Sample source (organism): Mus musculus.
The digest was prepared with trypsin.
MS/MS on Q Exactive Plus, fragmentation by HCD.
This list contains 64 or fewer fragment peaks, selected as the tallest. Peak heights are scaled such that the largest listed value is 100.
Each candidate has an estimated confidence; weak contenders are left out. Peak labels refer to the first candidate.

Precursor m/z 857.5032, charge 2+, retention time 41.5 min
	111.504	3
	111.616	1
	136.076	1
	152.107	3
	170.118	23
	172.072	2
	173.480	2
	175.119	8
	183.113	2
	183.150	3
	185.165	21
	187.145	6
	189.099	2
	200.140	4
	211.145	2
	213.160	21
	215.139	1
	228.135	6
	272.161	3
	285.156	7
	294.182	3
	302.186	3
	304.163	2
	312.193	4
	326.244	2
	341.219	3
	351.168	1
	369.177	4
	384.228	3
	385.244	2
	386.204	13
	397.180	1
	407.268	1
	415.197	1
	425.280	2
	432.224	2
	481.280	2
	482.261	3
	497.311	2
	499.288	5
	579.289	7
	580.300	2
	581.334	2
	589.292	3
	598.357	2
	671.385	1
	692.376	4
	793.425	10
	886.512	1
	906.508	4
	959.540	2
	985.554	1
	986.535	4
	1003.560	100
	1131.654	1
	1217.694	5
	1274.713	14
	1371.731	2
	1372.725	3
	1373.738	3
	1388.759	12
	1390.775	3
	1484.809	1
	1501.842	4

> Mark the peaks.
175.119: y1 | 304.163: y2 | 432.224: y3 | 579.289: y4 | 692.376: y5 | 793.425: y6 | 906.508: y7 | 1003.560: y8 | 1217.694: y9 | 1274.713: y10 | 1388.759: y11 | 1501.842: y12 | 213.160: b2 | 326.244: b3 | 497.311: b5 | 415.197: y3-NH3 | 985.554: y8-H2O | 986.535: y8-NH3 | 1371.731: y11-NH3 | 1484.809: y12-NH3 | 185.165: a2 | 172.072: internal NG | 183.150: internal PI-CO | 187.145: internal IT-CO | 200.140: internal IN-CO | 211.145: internal PI | 215.139: internal IT | 228.135: internal IN | 272.161: internal GK[+86.0368] | 285.156: internal ING | 312.193: internal K[+86.0368]P | 384.228: internal VING | 386.204: internal NGK[+86.0368] | 425.280: internal K[+86.0368]PI | 499.288: internal INGK[+86.0368] | 1372.725: y11-NH3 iso1 | 1373.738: y11-NH3 iso2

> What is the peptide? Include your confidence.
* LVINGK[+86.0368]PITIFQER (very likely, 90%)

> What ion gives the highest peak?
The peak at m/z 1003.560 belongs to y8, i.e. the last 8 residues (PITIFQER), charge 1+.

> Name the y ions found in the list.
y1, y2, y3, y4, y5, y6, y7, y8, y9, y10, y11 and y12.

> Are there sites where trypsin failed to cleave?
No, none.